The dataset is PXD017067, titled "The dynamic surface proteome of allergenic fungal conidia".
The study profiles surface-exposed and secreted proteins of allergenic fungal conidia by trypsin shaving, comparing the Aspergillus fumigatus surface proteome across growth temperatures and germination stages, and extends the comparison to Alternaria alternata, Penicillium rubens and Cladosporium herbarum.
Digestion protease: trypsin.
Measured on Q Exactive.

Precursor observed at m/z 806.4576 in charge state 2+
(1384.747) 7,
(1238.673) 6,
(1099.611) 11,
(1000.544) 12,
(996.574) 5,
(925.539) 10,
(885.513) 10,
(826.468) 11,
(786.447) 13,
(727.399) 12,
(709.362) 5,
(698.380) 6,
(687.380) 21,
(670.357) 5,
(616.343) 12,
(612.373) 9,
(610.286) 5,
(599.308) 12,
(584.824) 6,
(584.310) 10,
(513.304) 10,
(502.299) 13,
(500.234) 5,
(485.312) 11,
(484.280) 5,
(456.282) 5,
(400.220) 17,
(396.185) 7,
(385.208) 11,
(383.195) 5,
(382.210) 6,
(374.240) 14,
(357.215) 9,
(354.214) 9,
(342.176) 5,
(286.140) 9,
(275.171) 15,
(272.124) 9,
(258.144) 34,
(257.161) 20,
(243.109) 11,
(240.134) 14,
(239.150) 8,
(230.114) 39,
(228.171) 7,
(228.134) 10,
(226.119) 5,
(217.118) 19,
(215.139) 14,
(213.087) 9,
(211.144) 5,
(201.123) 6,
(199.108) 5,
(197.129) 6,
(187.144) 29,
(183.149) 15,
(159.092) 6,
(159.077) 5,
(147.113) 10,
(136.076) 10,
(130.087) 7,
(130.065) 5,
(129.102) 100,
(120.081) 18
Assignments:
147.11: y1
275.17: y2
374.24: y3
502.30: y5
616.34: y6
687.38: y7
786.45: y8
885.51: y9
1000.54: y10
1099.61: y11
1384.75: y14
228.17: b2
400.22: b4
513.30: b5
612.37: b6
727.40: b7
826.47: b8
925.54: b9
996.57: b10
1238.67: b13
129.10: y1-H2O
130.09: y1-NH3
257.16: y2-H2O
258.14: y2-NH3
357.22: y3-NH3
670.36: y7-NH3
211.14: b2-NH3
382.21: b4-H2O
383.20: b4-NH3
485.31: a5
228.13: internal-VQ
243.11: internal-ANG
272.12: internal-VGD
286.14: internal-GDI
342.18: internal-VANG
385.21: internal-VGDI
Hits:
1) KVGDIVDVVANGAVQK | confident, 99%
Chemical formula: C70H122N20O23; Monoisotopic mass: 1610.8992 Da; Backbone bonds with an ion: 12 of 15; From protein: 60S ribosomal protein L21-A (AA0117_g11844, A0A177E366); Location: 35-50; Measured neutral mass: 1610.901 Da; Termini: one end was not made by the enzyme; Residues the ladder does not order: K1-V2, G3-D4, G12-A13